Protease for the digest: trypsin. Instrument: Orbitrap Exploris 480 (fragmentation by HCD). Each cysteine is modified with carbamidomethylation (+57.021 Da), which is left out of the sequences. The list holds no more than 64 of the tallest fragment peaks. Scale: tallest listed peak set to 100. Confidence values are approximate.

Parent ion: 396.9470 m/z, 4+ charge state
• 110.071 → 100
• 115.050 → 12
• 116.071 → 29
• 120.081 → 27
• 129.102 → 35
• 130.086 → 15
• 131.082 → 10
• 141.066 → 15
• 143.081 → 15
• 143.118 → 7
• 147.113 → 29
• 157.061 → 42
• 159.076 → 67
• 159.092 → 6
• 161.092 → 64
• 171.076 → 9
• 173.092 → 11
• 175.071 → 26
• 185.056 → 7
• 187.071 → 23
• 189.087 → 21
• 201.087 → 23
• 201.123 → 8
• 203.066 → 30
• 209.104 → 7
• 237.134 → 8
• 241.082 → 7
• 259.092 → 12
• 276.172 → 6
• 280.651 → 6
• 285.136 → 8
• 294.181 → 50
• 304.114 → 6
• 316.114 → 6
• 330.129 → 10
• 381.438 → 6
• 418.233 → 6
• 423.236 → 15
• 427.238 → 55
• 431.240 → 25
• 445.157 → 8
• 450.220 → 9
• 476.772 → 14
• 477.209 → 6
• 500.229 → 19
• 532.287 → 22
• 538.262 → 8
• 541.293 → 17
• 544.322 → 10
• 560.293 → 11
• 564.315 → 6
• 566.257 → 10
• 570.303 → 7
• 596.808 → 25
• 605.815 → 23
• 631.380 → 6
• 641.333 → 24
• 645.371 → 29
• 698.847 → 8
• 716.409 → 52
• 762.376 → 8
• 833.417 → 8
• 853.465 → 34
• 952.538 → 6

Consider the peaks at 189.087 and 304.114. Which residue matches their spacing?
Peak-to-peak difference 115.027; matches aspartate (D), residue mass 115.027.

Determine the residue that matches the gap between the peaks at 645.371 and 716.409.
A gap of 71.038 fits alanine (A), residue mass 71.037.

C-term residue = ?
Lysine (K)

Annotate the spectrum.
- 147.113: y1
- 294.181: y2
- 431.240: y3
- 544.322: y4
- 645.371: y5
- 716.409: y6
- 853.465: y7
- 427.238: y7++
- 952.538: y8
- 476.772: y8++
- 541.293: y9++
- 605.815: y10++
- 641.333: y11++
- 698.847: y12++
- 189.087: b2
- 304.114: b3
- 129.102: y1-H2O
- 130.086: y1-NH3
- 276.172: y2-H2O
- 418.233: y7-H2O++
- 532.287: y9-H2O++
- 596.808: y10-H2O++
- 171.076: b2-H2O
- 161.092: a2
- 159.076: int(DA-CO)
- 173.092: int(AT)
- 175.071: int(SD-CO)
- 185.056: int(SD-H2O)
- 187.071: int(DA)
- 201.087: int(AE)
- 203.066: int(SD)
- 209.104: int(HA)
- 237.134: int(VH)
- 241.082: int(EE-H2O)
- 259.092: int(EE)
- 285.136: int(HF)
- 316.114: int(DAE)
- 330.129: int(AEE)
- 423.236: int(HATL)
- 445.157: int(DAEE)
- 110.071: H immonium
- 120.081: F immonium

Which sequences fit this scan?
{"TSDAEEVHATLHFK": "99%"}

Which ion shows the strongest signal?
That peak, m/z 110.071, is H immonium: the immonium ion of histidine.

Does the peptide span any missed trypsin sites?
No site was missed.